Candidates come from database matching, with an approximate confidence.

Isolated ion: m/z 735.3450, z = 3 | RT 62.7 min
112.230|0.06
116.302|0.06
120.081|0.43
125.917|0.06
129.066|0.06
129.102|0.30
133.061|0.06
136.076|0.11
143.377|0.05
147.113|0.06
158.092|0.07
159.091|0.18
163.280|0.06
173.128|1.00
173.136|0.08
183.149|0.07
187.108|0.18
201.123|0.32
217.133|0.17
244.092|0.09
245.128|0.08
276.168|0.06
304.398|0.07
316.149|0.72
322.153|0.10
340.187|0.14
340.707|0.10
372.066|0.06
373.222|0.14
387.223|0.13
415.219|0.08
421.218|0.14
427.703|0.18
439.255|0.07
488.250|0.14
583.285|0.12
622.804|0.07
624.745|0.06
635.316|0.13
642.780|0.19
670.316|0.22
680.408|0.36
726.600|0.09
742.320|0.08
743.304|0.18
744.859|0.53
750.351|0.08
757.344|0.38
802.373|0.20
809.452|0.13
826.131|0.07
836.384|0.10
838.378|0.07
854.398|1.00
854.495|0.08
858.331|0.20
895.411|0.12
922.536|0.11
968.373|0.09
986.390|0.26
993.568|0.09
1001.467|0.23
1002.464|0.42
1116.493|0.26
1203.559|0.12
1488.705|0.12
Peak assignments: y5 = 583.285 | y6 = 670.316 | y7 = 757.344 | y8 = 854.398 | y8^2+ = 427.703 | y9 = 1001.467 | y10 = 1116.493 | y11^2+ = 622.804 | y13 = 1488.705 | y13^2+ = 744.859 | y14^2+ = 802.373 | y15^2+ = 895.411 | y17^2+ = 1002.464 | b2 = 201.123 | b3 = 316.149 | b4 = 415.219 | b10 = 1203.559 | y1-NH3 = 158.092 | y8-H2O = 836.384 | a2 = 173.128 | a4 = 387.223 | PF-CO internal = 217.133 | PF internal = 245.128 | FK internal = 276.168 | PFK internal = 373.222 | DPFK internal = 488.250 | PFKDF internal = 635.316 | immonium F = 120.081 | immonium W = 159.091
Candidate sequences:
1) SLDVWDPFKDFPSSSSFSR (99%)
Modifications: none; Calculated monoisotopic mass: 2203.0222 Da; Cleavages seen: 12 of 18; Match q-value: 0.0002; Residues the ladder does not order: S1-L2, P7-F8, S15-R19

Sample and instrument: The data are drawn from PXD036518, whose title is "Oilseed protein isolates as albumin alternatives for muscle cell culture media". Sample details: organism: Brassica napus; material: rapeseed protein isolate; extract: alkaline extraction, acid precipitation, soluble at pH 7.2, ultrafiltration 3 kDa. Proteolysis: trypsin. Measured on Orbitrap Exploris 480 (HCD).